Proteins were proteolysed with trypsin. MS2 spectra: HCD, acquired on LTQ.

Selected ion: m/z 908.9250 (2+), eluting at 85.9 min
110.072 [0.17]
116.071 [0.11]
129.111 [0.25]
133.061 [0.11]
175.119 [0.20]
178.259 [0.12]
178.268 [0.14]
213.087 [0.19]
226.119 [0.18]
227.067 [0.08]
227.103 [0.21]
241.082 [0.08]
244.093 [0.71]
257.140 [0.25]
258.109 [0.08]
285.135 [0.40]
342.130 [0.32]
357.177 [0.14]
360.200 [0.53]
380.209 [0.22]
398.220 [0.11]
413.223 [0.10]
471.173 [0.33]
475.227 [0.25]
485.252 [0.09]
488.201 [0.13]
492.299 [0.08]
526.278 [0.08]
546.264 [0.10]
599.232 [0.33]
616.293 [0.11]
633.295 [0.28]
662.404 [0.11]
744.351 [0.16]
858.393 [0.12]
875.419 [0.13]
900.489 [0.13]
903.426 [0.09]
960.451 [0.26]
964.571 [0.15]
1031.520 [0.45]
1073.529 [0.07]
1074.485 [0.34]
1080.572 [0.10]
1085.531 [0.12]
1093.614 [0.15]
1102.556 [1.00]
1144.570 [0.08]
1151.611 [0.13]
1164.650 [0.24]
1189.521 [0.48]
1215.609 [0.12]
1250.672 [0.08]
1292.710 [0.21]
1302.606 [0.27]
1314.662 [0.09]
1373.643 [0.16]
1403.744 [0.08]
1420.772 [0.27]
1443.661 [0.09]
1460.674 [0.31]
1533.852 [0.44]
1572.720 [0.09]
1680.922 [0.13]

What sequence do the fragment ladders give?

The precursor at m/z 908.9250, charge 2+, has a neutral mass of 1815.835 Da.

y ladder, starting at 19.018 for water plus a proton, read from the C-terminus:
y1 175.119: +156.101 = R
y3 360.200: +185.081 = possibly A + N, or G + Q
y4 475.227: +115.027 = perhaps D
y5 546.264: +71.037 = A
y6 633.295: +87.031 = S
y(n) 903.426: +270.131 = possibly N + R
y(n) 960.451: +57.025 = G
y(n) 1074.485: +114.034 = N
y(n) 1189.521: +115.036 = D
y(n) 1302.606: +113.085 = L/I
y(n) 1373.643: +71.037 = A
y(n) 1460.674: +87.031 = S
From the last y ion up to MH+: 356.17 = a gap, left open

From a start of one proton (1.007), the b ions read from the N-terminal end:
b2 244.093: +243.086 = possibly D + Q, or E + N, or G + W
b3 357.177: +113.084 = L/I

The steps fix <gap 243.086>LSALDNG<gap 270.131>SA<gap 115.027><gap 185.081>R, where a mass stands for residues that they leave open. I and L are not distinguished.

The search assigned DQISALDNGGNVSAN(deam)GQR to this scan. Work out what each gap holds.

243.086 = DQ (calculated 243.086)
270.131 = GNV (calculated 270.133)
115.027 = N(deam) (calculated 115.027)
185.081 = GQ (calculated 185.080)
Calculated mass 1815.835 Da; observed 1815.835 Da.

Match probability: 0.99
Marked peaks:
175.119,y1
227.067,b2-NH3
244.093,b2
357.177,b3
360.200,y3
475.227,y4
546.264,y5
633.295,y6
903.426,y9
960.451,y10
1074.485,y11
1189.521,y12
1302.606,y13
1373.643,y14
1443.661,y15-NH3
1460.674,y15